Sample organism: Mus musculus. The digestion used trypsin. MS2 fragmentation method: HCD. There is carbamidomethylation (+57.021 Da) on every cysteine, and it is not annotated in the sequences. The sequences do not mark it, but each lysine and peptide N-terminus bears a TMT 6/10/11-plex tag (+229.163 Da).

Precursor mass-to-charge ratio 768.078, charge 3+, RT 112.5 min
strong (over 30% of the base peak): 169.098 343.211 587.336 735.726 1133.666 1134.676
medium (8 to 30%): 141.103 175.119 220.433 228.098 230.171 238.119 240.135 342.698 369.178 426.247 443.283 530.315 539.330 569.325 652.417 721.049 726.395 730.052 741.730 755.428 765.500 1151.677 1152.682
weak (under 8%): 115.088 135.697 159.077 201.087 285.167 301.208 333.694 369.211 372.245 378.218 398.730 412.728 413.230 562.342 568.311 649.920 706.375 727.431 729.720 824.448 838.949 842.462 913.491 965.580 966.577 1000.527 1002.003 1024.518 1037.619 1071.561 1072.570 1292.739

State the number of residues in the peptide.
A total of 22 residues.

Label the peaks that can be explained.
175.12: y1, 343.21: y3, 301.21: b1, 372.25: b2, 443.28: b3, 530.32: b4, 587.34: b5, 755.43: b7, 842.46: b8, 913.49: b9, 1000.53: b10, 1071.56: b11, 426.25: y4-H3PO4, 539.33: y5-H3PO4, 652.42: y6-H3PO4, 765.50: y7-H3PO4, 965.58: y9-H3PO4, 1133.67: y11-H3PO4, 569.33: b5-H2O, 824.45: b8-H2O, 727.43: a7, 141.10: PA-CO internal, 159.08: AS internal, 169.10: PA internal, 201.09: AE internal, 240.14: APA internal, 369.18: PAAE internal, 230.17: whole tag, 966.58: y9-H3PO4 isotope, 1134.68: y11-H3PO4 isotope

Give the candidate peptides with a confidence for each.
AAASGPASASAPAAEILLT[Phospho]PAR
Match probability: 99%